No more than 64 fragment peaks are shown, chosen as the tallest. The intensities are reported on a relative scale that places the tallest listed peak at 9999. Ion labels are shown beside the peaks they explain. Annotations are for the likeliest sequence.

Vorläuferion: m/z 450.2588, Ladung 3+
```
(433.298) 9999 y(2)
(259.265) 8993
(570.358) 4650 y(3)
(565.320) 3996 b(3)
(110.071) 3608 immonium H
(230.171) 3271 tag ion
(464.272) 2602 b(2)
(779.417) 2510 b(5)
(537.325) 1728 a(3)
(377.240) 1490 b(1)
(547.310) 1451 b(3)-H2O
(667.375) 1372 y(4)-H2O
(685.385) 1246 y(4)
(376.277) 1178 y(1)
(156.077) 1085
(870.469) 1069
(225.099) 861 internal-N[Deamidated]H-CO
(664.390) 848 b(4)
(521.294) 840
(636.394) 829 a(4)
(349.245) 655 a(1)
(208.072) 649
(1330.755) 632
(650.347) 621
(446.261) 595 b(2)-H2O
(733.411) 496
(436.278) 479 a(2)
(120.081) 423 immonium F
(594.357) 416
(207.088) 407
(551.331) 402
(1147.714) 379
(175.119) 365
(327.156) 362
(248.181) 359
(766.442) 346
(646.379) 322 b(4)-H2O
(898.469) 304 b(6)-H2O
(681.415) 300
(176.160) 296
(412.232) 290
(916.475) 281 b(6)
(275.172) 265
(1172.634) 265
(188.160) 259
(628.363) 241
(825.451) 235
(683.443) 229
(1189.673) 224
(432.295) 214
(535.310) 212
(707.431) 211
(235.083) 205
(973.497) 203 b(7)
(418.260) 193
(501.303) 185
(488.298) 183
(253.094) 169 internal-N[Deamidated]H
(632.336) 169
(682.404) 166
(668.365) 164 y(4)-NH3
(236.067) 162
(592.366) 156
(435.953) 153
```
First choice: [TMT6plex]-FSTVN[Deamidated]HGK[TMT6plex], 0.99
Molecular formula: C55[13C]8H99N13[15N]2O17; Monoisotopic mass: 1347.7552 Da; Precursor error: -0.5 ppm; Intensity explained: 67%; Backbone bonds with an ion: 7 of 7; Order not shown by the fragments: none

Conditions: Source species: Bacillus subtilis PY79. Experimental condition: strain: PY79; material: mature spores; extract: high pH reversed-phase peptide fraction; fraction: 7. enzyme=trypsin. Acquisition was done on Orbitrap Fusion.